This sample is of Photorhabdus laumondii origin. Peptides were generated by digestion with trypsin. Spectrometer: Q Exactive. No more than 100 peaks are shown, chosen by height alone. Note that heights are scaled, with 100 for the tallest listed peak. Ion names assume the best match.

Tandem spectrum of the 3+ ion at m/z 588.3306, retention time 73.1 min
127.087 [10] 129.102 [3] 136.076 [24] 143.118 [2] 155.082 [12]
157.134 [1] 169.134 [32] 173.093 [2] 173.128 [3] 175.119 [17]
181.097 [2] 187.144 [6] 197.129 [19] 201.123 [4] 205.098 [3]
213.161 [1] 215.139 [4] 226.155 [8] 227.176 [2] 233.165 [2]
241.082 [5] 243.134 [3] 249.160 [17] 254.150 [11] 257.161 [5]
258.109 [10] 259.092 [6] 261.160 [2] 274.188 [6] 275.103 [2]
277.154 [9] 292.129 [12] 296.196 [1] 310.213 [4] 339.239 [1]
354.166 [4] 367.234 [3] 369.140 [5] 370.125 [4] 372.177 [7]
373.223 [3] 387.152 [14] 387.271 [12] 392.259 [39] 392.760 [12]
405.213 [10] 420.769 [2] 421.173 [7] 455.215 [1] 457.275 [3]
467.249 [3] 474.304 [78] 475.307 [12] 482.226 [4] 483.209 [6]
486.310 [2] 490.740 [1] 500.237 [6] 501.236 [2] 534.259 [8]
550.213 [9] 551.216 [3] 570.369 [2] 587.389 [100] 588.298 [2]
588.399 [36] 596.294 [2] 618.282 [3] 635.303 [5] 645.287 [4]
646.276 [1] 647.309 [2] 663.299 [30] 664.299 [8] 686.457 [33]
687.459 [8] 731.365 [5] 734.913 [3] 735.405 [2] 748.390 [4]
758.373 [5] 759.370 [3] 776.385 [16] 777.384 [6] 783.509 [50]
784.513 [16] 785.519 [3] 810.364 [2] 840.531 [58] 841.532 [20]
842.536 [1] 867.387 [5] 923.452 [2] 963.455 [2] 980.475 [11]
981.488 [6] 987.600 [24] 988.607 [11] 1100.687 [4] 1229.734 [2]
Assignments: 175.119 y1 +R, 274.188 y2 +V, 387.271 y3 +I, 474.304 y4 +S, 686.457 y6 +VL, 783.509 y7 +P, 392.259 y7²⁺, 840.531 y8 +G, 420.769 y8²⁺, 987.600 y9 +F, 1100.687 y10 +I, 1229.734 y11 +E, 277.154 b2 +IY, 405.213 b3 +Q, 534.259 b4 +E, 663.299 b5 +E, 776.385 b6 +I, 923.452 b7 +F, 980.475 b8 +G, 257.161 y2-NH3, 457.275 y4-NH3, 734.913 y13-H2O²⁺, 735.405 y13-NH3²⁺, 645.287 b5-H2O, 646.276 b5-NH3, 758.373 b6-H2O, 963.455 b8-NH3, 249.160 a2, 635.303 a5, 748.390 a6, 127.087 int(GP-CO), 155.082 int(GP), 169.134 int(PV-CO), 173.128 int(LS-CO), 197.129 int(PV), 201.123 int(LS), 205.098 int(FG), 213.161 int(VL), 215.139 int(EI-CO), 233.165 int(IF-CO), 241.082 int(EE-H2O), 243.134 int(EI), 254.150 int(GPV), 258.109 int(QE), 259.092 int(EE), 261.160 int(IF), 292.129 int(YQ), 310.213 int(PVL), 354.166 int(EEI-H2O), 367.234 int(GPVL), 369.140 int(QEE-H2O), 372.177 int(EEI), 387.152 int(QEE), 421.173 int(YQE), 500.237 int(QEEI), 550.213 int(YQEE), 136.076 Y immonium, 392.760 y7²⁺ iso1, 475.307 y4 iso1, 501.236 int(QEEI) iso1, 551.216 int(YQEE) iso1, 664.299 b5 iso1, 687.459 y6 iso1, 759.370 b6-H2O iso1, 777.384 b6 iso1, 784.513 y7 iso1, 785.519 y7 iso2, 841.532 y8 iso1, 842.536 y8 iso2, 981.488 b8 iso1, 988.607 y9 iso1
Plausible peptides: {"IYQEEIFGPVLSIVR": "near certain"}
Elemental formula: C83H131N19O23 | Intensity explained: 79% | Cleavages seen: 12 of 14 | From protein: methylmalonate-semialdehyde dehydrogenase (CoA acylating) (mmsA, A0A6L9JF16) | Measured neutral mass: 1761.970 Da